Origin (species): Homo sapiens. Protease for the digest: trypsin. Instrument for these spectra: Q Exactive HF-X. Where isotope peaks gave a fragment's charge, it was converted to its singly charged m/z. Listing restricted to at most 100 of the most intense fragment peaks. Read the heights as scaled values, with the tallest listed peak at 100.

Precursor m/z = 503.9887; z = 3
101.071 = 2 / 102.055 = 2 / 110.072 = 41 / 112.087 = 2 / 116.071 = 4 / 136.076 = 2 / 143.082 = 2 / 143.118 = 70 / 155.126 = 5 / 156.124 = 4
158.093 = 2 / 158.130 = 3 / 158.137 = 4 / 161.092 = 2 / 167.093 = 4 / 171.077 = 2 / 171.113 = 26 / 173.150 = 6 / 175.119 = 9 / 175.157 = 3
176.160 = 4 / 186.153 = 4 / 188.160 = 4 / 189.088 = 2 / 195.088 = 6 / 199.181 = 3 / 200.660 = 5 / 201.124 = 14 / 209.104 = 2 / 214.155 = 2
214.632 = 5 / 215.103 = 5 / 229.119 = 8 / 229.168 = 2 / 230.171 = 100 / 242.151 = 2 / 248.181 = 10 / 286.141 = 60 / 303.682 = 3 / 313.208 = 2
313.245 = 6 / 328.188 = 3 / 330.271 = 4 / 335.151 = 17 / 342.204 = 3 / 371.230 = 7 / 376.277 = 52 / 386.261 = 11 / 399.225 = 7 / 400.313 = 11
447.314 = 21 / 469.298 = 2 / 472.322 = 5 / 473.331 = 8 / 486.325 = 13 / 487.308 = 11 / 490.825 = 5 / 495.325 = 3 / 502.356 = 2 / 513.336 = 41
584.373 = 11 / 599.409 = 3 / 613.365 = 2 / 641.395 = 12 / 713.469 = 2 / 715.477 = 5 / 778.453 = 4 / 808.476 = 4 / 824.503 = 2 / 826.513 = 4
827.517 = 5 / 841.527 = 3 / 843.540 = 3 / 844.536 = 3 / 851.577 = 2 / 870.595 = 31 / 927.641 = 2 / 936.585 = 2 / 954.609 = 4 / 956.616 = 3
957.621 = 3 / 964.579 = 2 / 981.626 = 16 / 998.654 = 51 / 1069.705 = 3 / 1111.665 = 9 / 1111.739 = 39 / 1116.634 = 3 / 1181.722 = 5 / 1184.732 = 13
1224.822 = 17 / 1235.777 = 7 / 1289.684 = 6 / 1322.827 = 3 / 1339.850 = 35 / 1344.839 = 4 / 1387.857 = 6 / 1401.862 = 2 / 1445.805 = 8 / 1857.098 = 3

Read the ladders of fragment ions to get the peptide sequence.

With a charge of 3+, the precursor at m/z 503.9887 amounts to 1508.944 Da as a neutral molecule.

y-ion series, C-terminus onward, starting at 19.018 (water plus a proton):
y1 376.277: +357.259 = K(+229.16)
y2 513.336: +137.059 = H
y3 870.595: +357.259 = K(+229.16)
y4 998.654: +128.059 = Q
y5 1111.739: +113.085 = L/I
y6 1224.822: +113.083 = L/I
y7 1339.850: +115.028 = D
What is left from the last y ion to MH+: 170.10 = a gap that fits A + V, or G + L/I (order open)

Beginning at a proton (1.007), read the b ions from the N-terminus:
b2 171.113: +170.106 = a gap that fits A + V, or G + L/I (order open)
b3 286.141: +115.028 = D
b4 399.225: +113.084 = L/I

These singly charged ions give only part of the sequence: <gap 170.106>DLLQK(tmt)HK(tmt). Leu and Ile weigh the same, so both are written L.

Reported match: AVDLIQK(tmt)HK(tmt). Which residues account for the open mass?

AV weighs 170.106, for the gap of 170.106.
Calculated mass 1508.944 Da; observed 1508.944 Da.

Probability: 99%
Identified fragments: 376.28 -> y1, 513.34 -> y2, 870.60 -> y3, 998.65 -> y4, 1111.74 -> y5, 1224.82 -> y6, 1339.85 -> y7, 171.11 -> b2, 286.14 -> b3, 399.23 -> b4, 495.33 -> y2-H2O, 981.63 -> y4-NH3, 1322.83 -> y7-NH3, 143.12 -> a2, 371.23 -> a4, 201.12 -> internal DL-CO, 214.16 -> internal IQ-CO, 215.10 -> internal VD, 229.12 -> internal DL, 242.15 -> internal IQ, 328.19 -> internal VDL, 342.20 -> internal DLI, 486.33 -> internal QK(tmt), 599.41 -> internal IQK(tmt), 101.07 -> Imm-Q, 110.07 -> Imm-H, 230.17 -> tag ion